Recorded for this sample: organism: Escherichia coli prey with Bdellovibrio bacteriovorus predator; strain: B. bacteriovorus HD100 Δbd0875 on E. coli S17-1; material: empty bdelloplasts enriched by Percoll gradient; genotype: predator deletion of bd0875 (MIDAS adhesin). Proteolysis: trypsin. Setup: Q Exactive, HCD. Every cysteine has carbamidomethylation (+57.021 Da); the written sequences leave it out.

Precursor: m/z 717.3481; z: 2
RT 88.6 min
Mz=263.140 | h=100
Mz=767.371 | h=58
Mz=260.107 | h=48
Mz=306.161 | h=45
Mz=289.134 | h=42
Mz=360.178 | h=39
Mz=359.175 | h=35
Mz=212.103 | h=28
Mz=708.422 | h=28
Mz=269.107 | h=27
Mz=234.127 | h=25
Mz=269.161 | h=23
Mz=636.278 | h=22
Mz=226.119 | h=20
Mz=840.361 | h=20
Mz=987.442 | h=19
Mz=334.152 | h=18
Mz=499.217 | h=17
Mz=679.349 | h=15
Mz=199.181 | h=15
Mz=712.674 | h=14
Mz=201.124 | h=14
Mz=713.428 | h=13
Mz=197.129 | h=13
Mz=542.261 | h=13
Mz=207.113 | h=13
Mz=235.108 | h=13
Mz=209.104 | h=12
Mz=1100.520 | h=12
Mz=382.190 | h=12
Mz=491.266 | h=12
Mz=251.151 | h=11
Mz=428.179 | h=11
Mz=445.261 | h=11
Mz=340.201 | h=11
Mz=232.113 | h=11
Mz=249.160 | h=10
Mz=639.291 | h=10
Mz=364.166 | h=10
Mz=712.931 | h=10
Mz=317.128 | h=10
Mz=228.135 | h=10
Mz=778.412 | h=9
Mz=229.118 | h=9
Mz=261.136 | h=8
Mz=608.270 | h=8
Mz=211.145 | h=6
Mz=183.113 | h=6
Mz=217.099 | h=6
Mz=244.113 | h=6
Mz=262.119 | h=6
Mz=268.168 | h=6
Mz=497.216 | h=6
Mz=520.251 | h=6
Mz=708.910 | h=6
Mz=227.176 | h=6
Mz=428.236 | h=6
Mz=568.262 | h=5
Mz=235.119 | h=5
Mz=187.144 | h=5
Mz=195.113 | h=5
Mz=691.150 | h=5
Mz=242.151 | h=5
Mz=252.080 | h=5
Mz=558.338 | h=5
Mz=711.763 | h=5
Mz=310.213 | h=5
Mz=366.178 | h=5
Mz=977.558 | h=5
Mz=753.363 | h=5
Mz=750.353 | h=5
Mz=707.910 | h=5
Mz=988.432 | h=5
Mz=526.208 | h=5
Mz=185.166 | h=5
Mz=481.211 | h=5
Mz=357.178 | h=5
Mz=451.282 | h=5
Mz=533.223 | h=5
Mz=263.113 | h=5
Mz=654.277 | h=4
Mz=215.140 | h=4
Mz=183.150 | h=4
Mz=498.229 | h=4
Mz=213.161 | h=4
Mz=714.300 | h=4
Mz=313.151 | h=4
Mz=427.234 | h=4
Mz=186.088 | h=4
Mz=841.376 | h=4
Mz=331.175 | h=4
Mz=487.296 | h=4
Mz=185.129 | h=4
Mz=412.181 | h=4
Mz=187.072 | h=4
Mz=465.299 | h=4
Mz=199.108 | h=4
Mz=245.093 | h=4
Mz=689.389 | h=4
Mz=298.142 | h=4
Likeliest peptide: WFFSVPQSDAHL 98%
Modifications: none
Molecular formula: C69H92N16O18
Calculated mass: 1432.6776 Da
Error: +2.9 ppm
Explained intensity: 17%
Precursor neutral mass: 1432.682 Da
Cleavage: one end was not made by the enzyme
Fragment matches: {"y2 +HL": 269.16, "y3 +A": 340.20, "y5 +SD": 542.26, "y7 +PQ": 767.37, "y10 +FSV": 1100.52, "b2 +WF": 334.15, "b4 +FS": 568.26, "y2-18": 251.15, "y7-17": 750.35, "a2": 306.16}